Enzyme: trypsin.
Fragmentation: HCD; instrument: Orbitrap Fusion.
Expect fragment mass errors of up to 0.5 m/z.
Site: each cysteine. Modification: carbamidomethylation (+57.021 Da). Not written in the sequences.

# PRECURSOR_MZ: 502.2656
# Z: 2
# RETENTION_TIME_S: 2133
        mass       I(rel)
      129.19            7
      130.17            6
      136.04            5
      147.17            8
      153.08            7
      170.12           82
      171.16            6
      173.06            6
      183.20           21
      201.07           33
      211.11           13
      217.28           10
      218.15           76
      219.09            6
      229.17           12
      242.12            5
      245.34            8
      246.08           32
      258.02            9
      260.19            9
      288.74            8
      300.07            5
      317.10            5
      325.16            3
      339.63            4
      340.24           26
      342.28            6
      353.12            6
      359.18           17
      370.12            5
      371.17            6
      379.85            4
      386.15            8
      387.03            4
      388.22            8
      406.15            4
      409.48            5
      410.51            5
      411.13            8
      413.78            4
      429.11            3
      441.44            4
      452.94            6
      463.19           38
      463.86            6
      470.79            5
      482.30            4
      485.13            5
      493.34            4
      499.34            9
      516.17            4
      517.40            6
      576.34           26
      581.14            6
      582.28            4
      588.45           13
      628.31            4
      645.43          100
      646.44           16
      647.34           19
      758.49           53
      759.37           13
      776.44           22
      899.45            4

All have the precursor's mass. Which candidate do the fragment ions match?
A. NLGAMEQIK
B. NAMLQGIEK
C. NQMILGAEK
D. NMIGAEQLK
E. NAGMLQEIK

NMIGAEQLK (D). How many b and y ions match? 6 for A, 3 for B, 2 for C, 10 for D and 4 for E.

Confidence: secure, 99%
What each peak is: y1-H2O (129.19), y1 (147.17), a2 (218.15), b2-NH3 (229.17), y2-H2O (242.12), b2 (246.08), y2 (260.19), b3-NH3 (342.28), b3 (359.18), y7^2+ (379.85), y3 (388.22), precursor-H2O^2+ (493.34), y4-H2O (499.34), y4 (517.40), y5 (588.45), y6-NH3 (628.31), y6 (645.43), y6 isotope (646.44), y7 (758.49), y7 isotope (759.37)